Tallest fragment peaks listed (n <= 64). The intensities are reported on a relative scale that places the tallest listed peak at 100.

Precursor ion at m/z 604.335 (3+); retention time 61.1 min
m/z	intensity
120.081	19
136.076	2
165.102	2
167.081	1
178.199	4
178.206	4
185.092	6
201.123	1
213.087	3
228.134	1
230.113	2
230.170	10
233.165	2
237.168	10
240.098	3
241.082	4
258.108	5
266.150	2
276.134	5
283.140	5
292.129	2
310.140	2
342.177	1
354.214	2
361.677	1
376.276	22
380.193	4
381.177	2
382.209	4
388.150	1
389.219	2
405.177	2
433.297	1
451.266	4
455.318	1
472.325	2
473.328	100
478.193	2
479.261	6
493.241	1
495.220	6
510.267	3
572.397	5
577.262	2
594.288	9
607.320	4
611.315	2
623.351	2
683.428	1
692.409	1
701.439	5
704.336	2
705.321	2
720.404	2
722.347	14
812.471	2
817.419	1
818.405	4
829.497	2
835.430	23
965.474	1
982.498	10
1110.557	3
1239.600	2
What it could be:
* DPPANVQLFQEVPK[TMT6plex] (0.99)
PTMs: a TMT 6/10/11-plex tag on K14; Elemental formula: C80[13C]4H132N19[15N]O24; Theoretical neutral mass: 1809.9828 Da; Intensity explained: 89%; Backbone bonds with an ion: 12 of 13; Protein match: Xanthine dehydrogenase/oxidase (Xdh, Q00519); Protein positions: 555-568; Stretches of unproven order: D1-P2
Fragment matches: imm(F) 120.08 | a2 185.09 | b2 213.09 | int. VQ 228.13 | int. QE-CO 230.11 | whole tag 230.17 | y2(2+) 237.17 | int. QE-H2O 240.10 | int. QE 258.11 | int. PPA 266.15 | int. FQ 276.13 | int. PAN 283.14 | b3-H2O 292.13 | b3 310.14 | int. NVQ 342.18 | y1 376.28 | int. PPAN 380.19 | b4 381.18 | int. PANV 382.21 | int. QLF 389.22 | int. FQE 405.18 | y2-H2O 455.32 | y2 473.33 | b5-NH3 478.19 | int. PPANV 479.26 | b5 495.22 | int. PANVQ 510.27 | y3 572.40 | b6-NH3 577.26 | b6 594.29 | int. PPANVQ 607.32 | int. PANVQL 623.35 | y4-H2O 683.43 | y4 701.44 | b7-H2O 704.34 | b7-NH3 705.32 | b7 722.35 | y5-NH3 812.47 | b8-H2O 817.42 | b8-NH3 818.41 | y5 829.50 | b8 835.43 | b9-NH3 965.47 | b9 982.50 | b10 1110.56 | b11 1239.60

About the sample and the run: This one is from Mus musculus. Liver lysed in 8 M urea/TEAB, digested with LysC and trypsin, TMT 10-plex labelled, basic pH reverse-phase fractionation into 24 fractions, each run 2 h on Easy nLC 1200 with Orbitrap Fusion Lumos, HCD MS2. Sample details: run type: fraction series; material: liver; genotype: Hlcs floxed; time: 24 h fasted; tmt mix: eGFP-injected control and iCre-injected Hlcs liver knockout; fraction: 16. Digestion was done with trypsin. Instrument used: Orbitrap Fusion Lumos. Fragmentation used: HCD.